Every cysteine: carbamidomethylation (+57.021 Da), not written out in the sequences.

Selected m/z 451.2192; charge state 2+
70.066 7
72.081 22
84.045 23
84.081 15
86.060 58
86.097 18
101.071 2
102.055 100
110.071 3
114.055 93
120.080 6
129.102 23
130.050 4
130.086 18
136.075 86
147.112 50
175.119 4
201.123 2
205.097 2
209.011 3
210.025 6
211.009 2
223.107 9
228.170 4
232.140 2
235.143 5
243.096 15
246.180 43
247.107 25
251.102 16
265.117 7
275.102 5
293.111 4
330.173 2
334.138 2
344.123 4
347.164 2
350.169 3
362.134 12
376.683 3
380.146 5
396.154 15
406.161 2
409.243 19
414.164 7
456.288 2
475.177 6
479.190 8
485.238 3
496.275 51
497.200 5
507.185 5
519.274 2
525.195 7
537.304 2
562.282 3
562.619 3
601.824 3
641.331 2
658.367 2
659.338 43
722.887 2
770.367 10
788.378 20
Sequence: [+42.0106]-AEYSYVK
Assignment confidence: secure
Calculated monoisotopic mass: 900.4229 Da | Precursor error: +1.1 ppm | Share of listed intensity explained: 84% | Cleavages seen: 6 of 6 | Species: Mus musculus | Order not shown by the fragments: none
What each peak is: imm E at 102.06, b1 at 114.06, imm Y at 136.08, a1 at 86.06, y4 at 496.28, y1 at 147.11, y5 at 659.34, y2 at 246.18, y1-H2O at 129.10, imm E-H2O at 84.05, imm V at 72.08, y6 at 788.38, y3 at 409.24, y1-NH3 at 130.09, internal-YS at 251.10, internal-YSY-H2O at 396.15, imm K-NH3 at 84.08, b2 at 243.10, internal-EYS-H2O at 362.13, y6-H2O at 770.37, internal-YS-CO at 223.11, internal-YSY at 414.16, internal-EY-CO at 265.12, b4-H2O at 475.18, internal-EY-H2O at 275.10, internal-EYS at 380.15, y2-H2O at 228.17, internal-EY at 293.11, internal-SYV at 350.17, b3 at 406.16, y5++ at 330.17, y5-H2O at 641.33

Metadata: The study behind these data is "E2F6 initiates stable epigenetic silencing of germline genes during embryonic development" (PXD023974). The sample is from Mus musculus. The study asks how the transcription factor E2F6, a PRC1.6 subunit, targets DNA methylation silencing to germline genes in early mouse embryonic development. For the proteomics part, anti-HA immunoprecipitations from nuclear extracts of mouse embryonic stem cells stably expressing 3xHA-E2F6 were compared with immunoprecipitations from untransfected control cells to identify E2F6 interaction partners. Conditions of this sample: strain: E14TG2a embryonic stem cells; material: nuclear extract; genotype: control (no tagged E2F6); treatment: anti-HA immunoprecipitation. The measurements were made on Q Exactive Plus.